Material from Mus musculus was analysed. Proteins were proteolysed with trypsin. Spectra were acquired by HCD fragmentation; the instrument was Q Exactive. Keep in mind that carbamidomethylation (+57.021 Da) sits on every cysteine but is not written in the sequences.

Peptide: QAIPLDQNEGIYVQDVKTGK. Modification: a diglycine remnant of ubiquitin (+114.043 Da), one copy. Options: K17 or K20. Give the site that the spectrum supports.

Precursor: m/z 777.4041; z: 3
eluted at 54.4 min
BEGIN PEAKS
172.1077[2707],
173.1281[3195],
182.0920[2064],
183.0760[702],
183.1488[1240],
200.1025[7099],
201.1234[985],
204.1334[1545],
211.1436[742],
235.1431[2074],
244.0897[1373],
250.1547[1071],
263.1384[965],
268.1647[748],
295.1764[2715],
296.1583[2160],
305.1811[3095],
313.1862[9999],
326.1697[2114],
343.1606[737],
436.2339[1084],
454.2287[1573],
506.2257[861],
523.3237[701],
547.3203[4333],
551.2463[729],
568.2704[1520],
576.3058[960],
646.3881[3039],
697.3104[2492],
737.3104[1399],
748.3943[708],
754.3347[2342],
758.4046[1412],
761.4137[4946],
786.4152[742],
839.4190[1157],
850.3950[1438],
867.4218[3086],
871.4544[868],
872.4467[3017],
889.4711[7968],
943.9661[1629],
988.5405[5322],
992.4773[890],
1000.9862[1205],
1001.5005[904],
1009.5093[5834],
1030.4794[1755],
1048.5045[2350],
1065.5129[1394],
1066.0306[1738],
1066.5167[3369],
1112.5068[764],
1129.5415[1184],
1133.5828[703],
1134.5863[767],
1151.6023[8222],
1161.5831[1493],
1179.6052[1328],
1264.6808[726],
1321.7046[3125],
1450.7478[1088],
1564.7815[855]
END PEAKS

Answer: K17 (QAIPLDQNEGIYVQDVK[+114.0429]TGK). K17, not K20, is consistent with y(2) at 204.1334 and y(3) at 305.1811.

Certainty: confident, 99%
Assignments: 313.19 [b(3)], 1151.60 [y(9)], 889.47 [y(7)], 200.10 [b(2)], 988.54 [y(8)], 761.41 [y(6)], 547.32 [y(4)], 1066.52 [b(10)], 1321.70 [y(11)], 305.18 [y(3)], 646.39 [y(5)], 872.45 [y(7)-NH3], 295.18 [b(3)-H2O], 172.11 [a(2)], 697.31 [internal PLDQNE], 1048.50 [b(10)-H2O], 296.16 [b(3)-NH3], 326.17 [internal PLD], 235.14 [internal YV-CO], 182.09 [b(2)-H2O], 454.23 [internal PLDQ], 204.13 [y(2)], 568.27 [internal PLDQN], 1161.58 [b(11)-H2O], 1179.61 [b(11)], 183.15 [internal IP-CO], 1000.99 [y(17)-NH3 2+], 1450.75 [y(12)], 436.23 [y(7)-H2O 2+], 263.14 [internal YV], 576.31 [y(9) 2+], 992.48 [b(9)-NH3], 871.45 [y(7)-H2O], 506.23 [internal YVQD], 1564.78 [y(13)], 1134.59 [y(9)-NH3], 211.14 [internal IP], 343.16 [internal VQD], 1264.68 [y(10)], 748.39 [b(7)-H2O], 1133.58 [y(9)-H2O], 183.08 [b(2)-NH3], 523.32 [b(5)]